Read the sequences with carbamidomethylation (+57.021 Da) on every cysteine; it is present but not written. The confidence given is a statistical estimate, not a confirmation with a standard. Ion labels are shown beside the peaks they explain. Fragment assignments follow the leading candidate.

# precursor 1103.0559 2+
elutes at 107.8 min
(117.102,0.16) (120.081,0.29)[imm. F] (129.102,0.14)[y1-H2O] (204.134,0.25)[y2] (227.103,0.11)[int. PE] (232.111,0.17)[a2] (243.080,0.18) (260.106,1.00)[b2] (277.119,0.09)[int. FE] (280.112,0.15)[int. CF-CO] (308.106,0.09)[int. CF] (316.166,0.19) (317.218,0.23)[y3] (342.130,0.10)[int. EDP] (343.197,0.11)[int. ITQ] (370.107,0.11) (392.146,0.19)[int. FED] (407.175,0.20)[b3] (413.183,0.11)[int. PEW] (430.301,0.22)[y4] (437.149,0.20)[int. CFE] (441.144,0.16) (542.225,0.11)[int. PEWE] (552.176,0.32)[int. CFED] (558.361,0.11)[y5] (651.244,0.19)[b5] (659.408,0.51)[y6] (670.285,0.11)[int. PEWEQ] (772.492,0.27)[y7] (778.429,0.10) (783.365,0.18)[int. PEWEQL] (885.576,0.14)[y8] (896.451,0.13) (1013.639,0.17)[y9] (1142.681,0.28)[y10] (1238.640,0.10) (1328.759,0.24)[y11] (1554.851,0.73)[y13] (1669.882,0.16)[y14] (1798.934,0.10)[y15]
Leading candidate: VCFEDPEWEQLITQLLGK [0.90]
Chemical formula: C100H153N23O31S
Precursor mass error: +6.7 ppm
Explained intensity: 86%
Source protein: Myb-binding protein 1A (Mybbp1a, Q7TPV4)
Protein's organism: Mus musculus

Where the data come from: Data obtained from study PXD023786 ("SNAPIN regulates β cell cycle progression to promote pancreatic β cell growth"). Taxonomy: Mus musculus. Anti-Flag immunoprecipitation eluates from Min6 cells were reduced with DTT, alkylated with iodoacetamide, digested with trypsin on 10 kDa filters (FASP), desalted on StageTips, and analysed by shotgun LC-MS/MS on an Orbitrap Fusion Lumos. Sample conditions: strain: Min6; material: pancreatic beta cell line cells; treatment: anti-Flag pull-down; extract: Flag immunoprecipitation eluate. enzyme=trypsin. Instrument: Orbitrap Fusion Lumos (fragmentation by HCD).